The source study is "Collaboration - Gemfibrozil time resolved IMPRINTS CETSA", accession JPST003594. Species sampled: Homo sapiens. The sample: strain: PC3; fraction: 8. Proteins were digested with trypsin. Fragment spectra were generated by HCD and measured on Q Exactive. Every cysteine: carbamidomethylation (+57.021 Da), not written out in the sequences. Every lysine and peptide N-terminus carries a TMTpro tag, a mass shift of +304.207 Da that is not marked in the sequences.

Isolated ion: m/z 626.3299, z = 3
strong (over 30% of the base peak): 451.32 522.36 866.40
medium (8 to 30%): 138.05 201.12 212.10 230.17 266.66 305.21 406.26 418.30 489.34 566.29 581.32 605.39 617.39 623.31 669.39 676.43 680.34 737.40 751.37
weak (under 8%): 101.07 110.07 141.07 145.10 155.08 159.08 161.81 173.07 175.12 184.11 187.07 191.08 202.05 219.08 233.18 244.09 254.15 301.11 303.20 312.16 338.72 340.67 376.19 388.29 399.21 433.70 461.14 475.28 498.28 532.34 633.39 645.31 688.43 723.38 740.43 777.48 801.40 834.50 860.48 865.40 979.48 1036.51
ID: TCGGADIGTAM[Oxidation]AK
How sure: 99%
Other possibilities: none close
Chemical formula: C65[13C]14H135N17[15N]4O26S2 | Theoretical neutral mass: 1875.9680 Da | Precursor mass error: -0.1 ppm | Explained intensity: 60% | Backbone bonds with an ion: 12 of 12 | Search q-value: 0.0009 | Protein: Alpha-aminoadipic semialdehyde dehydrogenase (ALDH7A1, P49419) | Protein positions: 251-263 | Precursor neutral mass: 1875.968 Da | Cleavage: one end was not made by the enzyme | Residues whose order the peaks leave open: none
Explained peaks:
- y1+, 451.32
- y2+, 522.36
- y3+, 669.39
- y4+, 740.43
- b1+, 406.26
- b2+, 566.29
- b3+, 623.31
- b4+, 680.34
- b5+, 751.37
- b6+, 866.40
- b7+, 979.48
- b8+, 1036.51
- y3-CH4SO+, 605.39
- y4-CH4SO+, 676.43
- y5-CH4SO+, 777.48
- y6-CH4SO+, 834.50
- a5+, 723.38
- GT-H2O internal, 141.07
- GT internal, 159.08
- AD internal, 187.07
- AM[Oxidation]-CO internal, 191.08
- AM[Oxidation] internal, 219.08
- GAD internal, 244.09
- GGAD internal, 301.11
- intact tag, 305.21